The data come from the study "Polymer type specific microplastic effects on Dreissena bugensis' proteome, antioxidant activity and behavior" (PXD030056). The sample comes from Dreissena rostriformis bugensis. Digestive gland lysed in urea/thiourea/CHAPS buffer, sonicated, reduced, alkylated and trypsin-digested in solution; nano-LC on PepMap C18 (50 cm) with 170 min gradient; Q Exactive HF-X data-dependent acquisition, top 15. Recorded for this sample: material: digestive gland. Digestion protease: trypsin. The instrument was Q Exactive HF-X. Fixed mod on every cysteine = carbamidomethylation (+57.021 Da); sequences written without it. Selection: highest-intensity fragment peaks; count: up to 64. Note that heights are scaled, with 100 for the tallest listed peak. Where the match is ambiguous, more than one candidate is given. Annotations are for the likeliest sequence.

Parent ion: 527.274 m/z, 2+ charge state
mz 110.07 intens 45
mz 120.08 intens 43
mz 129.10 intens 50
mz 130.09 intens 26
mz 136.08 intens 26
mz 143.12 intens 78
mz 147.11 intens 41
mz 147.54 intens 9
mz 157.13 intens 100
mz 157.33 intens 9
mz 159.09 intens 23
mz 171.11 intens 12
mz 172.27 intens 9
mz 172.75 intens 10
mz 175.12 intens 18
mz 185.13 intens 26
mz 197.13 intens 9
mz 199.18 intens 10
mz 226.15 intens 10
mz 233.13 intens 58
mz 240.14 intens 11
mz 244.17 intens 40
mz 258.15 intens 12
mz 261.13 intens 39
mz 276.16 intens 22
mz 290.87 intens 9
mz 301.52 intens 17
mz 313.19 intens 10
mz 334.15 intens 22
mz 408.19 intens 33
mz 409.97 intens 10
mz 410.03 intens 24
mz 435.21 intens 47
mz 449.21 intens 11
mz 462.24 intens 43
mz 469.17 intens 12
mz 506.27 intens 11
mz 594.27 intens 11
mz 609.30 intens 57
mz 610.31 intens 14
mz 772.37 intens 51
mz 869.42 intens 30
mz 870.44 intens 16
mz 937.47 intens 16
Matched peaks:
120.08: immonium F
129.10: y1-H2O
130.09: y1-NH3
136.08: immonium Y
147.11: y1
157.13: a2
159.09: immonium W
185.13: b2
233.13: int. PY-CO
258.15: y2-H2O
261.13: int. PY
276.16: y2
334.15: int. FW
408.19: int. PYF
435.21: y6++
462.24: y3
609.30: y4
772.37: y5
869.42: y6
Match: ALPYFWEK
Estimated probability: 0.99
Monoisotopic mass: 1052.5331 Da; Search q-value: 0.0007; Protein: Elongation factor-1 gamma (DPMN_094530, A0A9D4L4W7); Order taken from the database: A1-L2